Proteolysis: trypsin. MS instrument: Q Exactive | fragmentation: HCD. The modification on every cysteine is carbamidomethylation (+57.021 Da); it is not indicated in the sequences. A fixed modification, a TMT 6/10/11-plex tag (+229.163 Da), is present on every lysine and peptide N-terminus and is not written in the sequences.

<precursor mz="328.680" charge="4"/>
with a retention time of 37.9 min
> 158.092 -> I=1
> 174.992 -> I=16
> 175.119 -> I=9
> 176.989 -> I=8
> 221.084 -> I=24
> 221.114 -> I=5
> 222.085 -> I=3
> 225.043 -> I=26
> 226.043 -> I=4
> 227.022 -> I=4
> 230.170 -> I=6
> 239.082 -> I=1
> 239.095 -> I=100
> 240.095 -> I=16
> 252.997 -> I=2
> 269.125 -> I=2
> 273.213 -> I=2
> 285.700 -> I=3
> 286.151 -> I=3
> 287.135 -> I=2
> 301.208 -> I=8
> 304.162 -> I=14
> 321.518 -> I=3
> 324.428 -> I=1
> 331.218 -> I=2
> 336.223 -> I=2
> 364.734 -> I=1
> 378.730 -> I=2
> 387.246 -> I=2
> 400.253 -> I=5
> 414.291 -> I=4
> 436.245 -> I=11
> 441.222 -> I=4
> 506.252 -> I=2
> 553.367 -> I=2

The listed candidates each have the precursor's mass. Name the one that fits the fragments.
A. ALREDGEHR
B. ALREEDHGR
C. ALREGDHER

C, which is ALREGDHER. Looking at matched b and y ions, we get 8 for A, 5 for B and 10 for C.

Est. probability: 0.99
Interpreted peaks: y1-NH3 at 158.092; y1 at 175.119; y3++ at 221.114; tag ion at 230.170; a1 at 273.213; b3++ at 285.700; y2-H2O at 286.151; y2-NH3 at 287.135; b1 at 301.208; y2 at 304.162; b5++ at 378.730; b2 at 414.291; b6++ at 436.245; y3 at 441.222; y8++ at 506.252; b3-NH3 at 553.367